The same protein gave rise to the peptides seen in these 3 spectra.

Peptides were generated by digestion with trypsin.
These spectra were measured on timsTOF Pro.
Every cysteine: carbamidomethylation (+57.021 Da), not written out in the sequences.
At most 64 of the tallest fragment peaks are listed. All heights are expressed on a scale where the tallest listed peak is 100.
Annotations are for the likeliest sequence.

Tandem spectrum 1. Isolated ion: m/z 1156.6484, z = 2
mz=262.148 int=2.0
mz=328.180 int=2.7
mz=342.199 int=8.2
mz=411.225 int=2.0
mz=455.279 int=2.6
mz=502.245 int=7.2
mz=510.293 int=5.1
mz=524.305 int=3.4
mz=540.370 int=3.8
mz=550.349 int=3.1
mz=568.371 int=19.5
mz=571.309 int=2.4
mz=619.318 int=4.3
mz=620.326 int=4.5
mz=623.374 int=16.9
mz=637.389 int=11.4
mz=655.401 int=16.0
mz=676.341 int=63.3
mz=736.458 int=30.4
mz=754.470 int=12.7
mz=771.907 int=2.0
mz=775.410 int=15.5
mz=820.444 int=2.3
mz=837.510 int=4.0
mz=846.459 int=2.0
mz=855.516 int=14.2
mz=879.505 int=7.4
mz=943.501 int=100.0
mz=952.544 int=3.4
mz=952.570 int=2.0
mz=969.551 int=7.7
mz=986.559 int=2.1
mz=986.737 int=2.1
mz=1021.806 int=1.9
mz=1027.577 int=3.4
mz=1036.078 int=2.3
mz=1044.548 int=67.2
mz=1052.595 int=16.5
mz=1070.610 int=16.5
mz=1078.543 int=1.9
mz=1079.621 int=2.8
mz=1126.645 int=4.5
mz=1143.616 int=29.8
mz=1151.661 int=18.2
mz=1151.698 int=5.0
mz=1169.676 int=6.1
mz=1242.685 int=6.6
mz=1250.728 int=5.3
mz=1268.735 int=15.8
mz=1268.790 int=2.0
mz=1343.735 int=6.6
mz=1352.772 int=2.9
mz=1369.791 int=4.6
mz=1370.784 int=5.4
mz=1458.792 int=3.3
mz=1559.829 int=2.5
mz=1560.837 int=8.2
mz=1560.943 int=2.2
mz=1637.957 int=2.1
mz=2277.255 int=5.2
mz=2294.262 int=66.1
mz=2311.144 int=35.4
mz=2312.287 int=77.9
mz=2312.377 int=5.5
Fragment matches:
y2+	262.148
y5+	619.318
y6+	676.341
y7+	775.410
y8+	846.459
y9+	943.501
y10+	1044.548
y11+	1143.616
y12+	1242.685
y13+	1343.735
b3+	342.199
b4+	455.279
b5+	568.371
b6+	655.401
b7+	754.470
b8+	855.516
b9+	969.551
b10+	1070.610
b11+	1169.676
b12+	1268.735
b13+	1369.791
y9-CH4SO+	879.505
y11-CH4SO+	1079.621
y16-H2O++	820.444
b6-H2O+	637.389
b7-H2O+	736.458
b8-H2O+	837.510
b9-NH3+	952.544
b10-H2O+	1052.595
b11-H2O+	1151.661
b12-H2O+	1250.728
b13-NH3+	1352.772
a5+	540.370
precursor+	2312.287
b13+ isotope	1370.784
Ranked matches:
  ELVLLSVTNTVVTPAVGPM[Oxidation]ISR 99%

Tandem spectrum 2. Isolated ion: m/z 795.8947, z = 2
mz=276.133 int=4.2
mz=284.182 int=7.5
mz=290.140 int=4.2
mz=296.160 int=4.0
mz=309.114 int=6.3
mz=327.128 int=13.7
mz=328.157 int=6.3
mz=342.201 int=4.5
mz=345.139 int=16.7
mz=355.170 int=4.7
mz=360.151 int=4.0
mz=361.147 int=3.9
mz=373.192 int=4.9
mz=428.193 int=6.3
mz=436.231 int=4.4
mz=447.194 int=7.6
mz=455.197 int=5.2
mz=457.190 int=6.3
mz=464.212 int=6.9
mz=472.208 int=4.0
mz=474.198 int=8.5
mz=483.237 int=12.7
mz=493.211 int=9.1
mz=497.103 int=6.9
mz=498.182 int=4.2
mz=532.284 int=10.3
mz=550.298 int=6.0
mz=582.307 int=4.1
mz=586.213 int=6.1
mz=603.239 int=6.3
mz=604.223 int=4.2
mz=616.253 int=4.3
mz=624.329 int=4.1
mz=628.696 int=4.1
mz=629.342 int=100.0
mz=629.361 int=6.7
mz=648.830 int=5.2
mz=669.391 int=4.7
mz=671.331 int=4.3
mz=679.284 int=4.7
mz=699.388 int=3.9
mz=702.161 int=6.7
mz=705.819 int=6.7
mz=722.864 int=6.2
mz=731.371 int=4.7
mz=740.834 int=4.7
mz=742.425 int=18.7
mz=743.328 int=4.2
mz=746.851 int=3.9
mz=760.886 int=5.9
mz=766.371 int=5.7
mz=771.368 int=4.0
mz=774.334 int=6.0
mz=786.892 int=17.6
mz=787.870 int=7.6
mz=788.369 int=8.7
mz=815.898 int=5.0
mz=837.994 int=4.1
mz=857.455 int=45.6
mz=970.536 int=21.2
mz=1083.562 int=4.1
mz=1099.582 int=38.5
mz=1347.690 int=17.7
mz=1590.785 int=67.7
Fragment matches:
y4+	532.284
y5+	629.342
y6+	742.425
y7+	857.455
y8+	970.536
y9+	1099.582
y9++	550.298
y11+	1347.690
y12++	731.371
b3+	345.139
y12-NH3++	722.864
b3-H2O+	327.128
b4-H2O+	474.198
b5-H2O+	603.239
b5-NH3+	604.223
precursor-H2O++	786.892
precursor+	1590.785
internal IDL	342.201
internal PPCK	483.237
Ranked matches:
  ENTFEIDLPPCKK 99%

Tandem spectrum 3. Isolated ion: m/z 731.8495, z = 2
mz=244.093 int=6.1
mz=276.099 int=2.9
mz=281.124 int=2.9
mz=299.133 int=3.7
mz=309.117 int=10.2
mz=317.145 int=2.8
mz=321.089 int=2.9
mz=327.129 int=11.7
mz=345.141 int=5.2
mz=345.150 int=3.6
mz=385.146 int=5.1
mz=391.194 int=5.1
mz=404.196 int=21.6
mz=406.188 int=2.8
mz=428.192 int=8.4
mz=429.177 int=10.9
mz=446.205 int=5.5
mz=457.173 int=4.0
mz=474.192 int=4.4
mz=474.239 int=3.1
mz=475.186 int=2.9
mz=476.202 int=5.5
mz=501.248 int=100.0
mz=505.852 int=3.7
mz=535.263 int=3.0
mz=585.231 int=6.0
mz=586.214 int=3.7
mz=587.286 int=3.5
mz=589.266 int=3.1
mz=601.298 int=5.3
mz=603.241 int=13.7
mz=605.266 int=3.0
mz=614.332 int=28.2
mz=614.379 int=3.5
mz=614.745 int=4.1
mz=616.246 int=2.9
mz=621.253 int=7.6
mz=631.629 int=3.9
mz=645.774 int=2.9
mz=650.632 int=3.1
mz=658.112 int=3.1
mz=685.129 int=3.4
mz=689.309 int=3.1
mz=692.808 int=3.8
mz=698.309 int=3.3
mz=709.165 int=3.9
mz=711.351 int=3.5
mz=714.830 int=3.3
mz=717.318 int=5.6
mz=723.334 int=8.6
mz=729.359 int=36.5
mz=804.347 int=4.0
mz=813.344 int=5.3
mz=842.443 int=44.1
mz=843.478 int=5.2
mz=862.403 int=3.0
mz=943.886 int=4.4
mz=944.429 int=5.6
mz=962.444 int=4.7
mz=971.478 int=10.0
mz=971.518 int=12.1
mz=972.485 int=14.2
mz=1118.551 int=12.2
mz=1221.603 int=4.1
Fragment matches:
y3+	404.196
y4+	501.248
y5+	614.332
y6+	729.359
y7+	842.443
y8+	971.478
y9+	1118.551
b2+	244.093
b3+	345.141
b5+	621.253
b8+	962.444
y6-H2O+	711.351
y10-H2O++	601.298
b3-H2O+	327.129
b4-H2O+	474.192
b4-NH3+	475.186
b5-H2O+	603.241
b8-H2O+	944.429
a3+	317.145
precursor-NH3++	723.334
Ranked matches:
  ENTFEIDLPPCK 99%

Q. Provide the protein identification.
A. Vitellogenin 3, phosvitinless isoform X1 (vtg3, A0A1S3T3I9, Salmo salar).

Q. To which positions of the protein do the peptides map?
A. ELVLLSVTNTVVTPAVGPMISR (261-282), ENTFEIDLPPCK (890-901), ENTFEIDLPPCKK (890-902).

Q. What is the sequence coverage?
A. 3% of the protein: 35 of 1281 residues.